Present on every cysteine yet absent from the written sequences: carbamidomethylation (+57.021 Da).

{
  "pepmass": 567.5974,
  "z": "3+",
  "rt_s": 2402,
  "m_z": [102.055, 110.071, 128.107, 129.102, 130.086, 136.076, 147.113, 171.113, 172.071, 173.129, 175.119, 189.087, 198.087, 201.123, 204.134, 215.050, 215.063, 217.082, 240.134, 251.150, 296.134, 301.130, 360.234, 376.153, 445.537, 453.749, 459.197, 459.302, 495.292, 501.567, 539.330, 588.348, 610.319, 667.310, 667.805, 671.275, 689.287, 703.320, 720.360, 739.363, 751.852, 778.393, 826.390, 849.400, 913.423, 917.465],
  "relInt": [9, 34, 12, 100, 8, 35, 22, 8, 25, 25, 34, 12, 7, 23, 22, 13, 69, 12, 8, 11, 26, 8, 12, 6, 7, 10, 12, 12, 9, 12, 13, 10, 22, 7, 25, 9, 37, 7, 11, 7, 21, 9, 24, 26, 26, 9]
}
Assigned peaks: y_1 = 147.113, y_2 = 204.134, y_4 = 495.292, y_5 = 610.319, y_6 = 739.363, y_7 = 826.390, y_8 = 913.423, y_12++ = 703.320, b_3 = 296.134, b_4 = 459.197, b_6 = 689.287, y_1-H2O = 129.102, y_1-NH3 = 130.086, b_6-H2O = 671.275, immonium E = 102.055, immonium H = 110.071, immonium Y = 136.076
Best match: TGHYTEVSSEDYKGK
Probability correct: 99%
Molecular formula: C73H109N19O28
Calculated monoisotopic mass: 1699.7689 Da
Matched intensity: 47%
Bond coverage: 10 of 14
Order not fixed by the main ion series: T1-H3, T5-E6, Y12-K13

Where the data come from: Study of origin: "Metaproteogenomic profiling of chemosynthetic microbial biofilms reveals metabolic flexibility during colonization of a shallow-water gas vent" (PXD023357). Conditions of this sample: organism: microbial mat metagenome (Epsilon- and Gammaproteobacteria); material: filamentous microbial biofilm; setting: shallow-water marine gas vent, about 3 m depth; extract: total protein, Laemmli buffer and urea, in-gel trypsin digest; method: label-free nanoLC-MS/MS, C18, Q Exactive HF, data-dependent acquisition. The digest was prepared with trypsin.